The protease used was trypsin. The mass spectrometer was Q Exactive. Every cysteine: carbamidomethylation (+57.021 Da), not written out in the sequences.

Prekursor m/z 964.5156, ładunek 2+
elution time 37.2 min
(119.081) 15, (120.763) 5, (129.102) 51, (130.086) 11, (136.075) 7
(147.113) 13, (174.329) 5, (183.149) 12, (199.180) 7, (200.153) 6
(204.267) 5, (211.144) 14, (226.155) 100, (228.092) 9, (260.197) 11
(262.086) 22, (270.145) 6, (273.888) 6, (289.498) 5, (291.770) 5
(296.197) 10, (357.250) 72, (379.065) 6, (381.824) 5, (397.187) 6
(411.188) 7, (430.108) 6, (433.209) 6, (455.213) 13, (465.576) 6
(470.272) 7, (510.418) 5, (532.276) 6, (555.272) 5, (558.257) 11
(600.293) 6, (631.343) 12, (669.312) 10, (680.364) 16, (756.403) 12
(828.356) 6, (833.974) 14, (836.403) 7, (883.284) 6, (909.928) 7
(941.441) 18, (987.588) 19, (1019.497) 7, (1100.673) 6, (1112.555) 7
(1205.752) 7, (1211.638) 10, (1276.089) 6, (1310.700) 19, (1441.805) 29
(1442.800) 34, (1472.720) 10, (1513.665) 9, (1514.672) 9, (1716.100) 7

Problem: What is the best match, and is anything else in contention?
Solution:
1) TCPKPDELPFSTVVPLK [almost certain]

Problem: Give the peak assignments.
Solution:
y1-H2O	129.102
y1-NH3	130.086
y1	147.113
y2	260.197
b2	262.086
int. VVP	296.197
y3	357.250
int. PFST	433.209
int. PDEL	455.213
int. PFSTV	532.276
int. PFSTVV	631.343
int. PKPDEL	680.364
b7	828.356
y15^2	833.974
b8	941.441
y9	987.588
y10	1100.673
y13	1441.805
y13 iso1	1442.800
b13	1472.720

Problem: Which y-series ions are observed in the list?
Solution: y1, y2, y3, y9, y10, y13 and y15.